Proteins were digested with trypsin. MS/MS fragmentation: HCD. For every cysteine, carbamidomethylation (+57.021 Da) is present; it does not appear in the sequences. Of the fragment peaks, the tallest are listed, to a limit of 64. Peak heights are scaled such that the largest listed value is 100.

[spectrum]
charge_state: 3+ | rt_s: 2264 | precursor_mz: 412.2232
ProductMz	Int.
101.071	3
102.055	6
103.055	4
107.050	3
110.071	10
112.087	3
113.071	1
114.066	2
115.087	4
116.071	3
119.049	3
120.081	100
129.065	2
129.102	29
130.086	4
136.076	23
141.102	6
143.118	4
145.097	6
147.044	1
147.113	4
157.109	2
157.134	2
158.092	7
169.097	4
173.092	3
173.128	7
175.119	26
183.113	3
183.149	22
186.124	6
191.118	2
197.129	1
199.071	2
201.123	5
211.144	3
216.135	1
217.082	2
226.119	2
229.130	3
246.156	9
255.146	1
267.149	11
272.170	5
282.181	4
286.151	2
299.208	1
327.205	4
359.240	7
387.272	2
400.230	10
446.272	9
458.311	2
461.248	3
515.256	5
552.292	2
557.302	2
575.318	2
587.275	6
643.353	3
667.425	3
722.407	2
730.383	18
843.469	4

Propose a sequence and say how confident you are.
FFPISKDQPR (0.99)

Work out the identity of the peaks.
101.07 (immonium Q), 112.09 (immonium R-17), 120.08 (immonium F), 157.11 (y1-18), 158.09 (y1-17), 173.13 (int. IS-28), 175.12 (y1), 183.11 (int. IS-18), 183.15 (int. PI-28), 201.12 (int. IS), 211.14 (int. PI), 216.14 (int. SK), 226.12 (int. QP), 255.15 (y2-17), 267.15 (a2), 272.17 (y2), 400.23 (y3), 515.26 (y4), 643.35 (y5), 730.38 (y6), 843.47 (y7)

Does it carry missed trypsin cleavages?
The number of missed sites is 1: after K6.

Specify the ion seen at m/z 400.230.
The ion y3 accounts for m/z 400.230: the last 3 residues (QPR), charge 1+.

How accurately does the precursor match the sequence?
The calculated m/z comes out at 412.2241, for an error of -2.3 ppm.

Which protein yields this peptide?
Translation initiation factor eIF2B subunit epsilon (EIF2B5, Q13144), residues 56 to 65.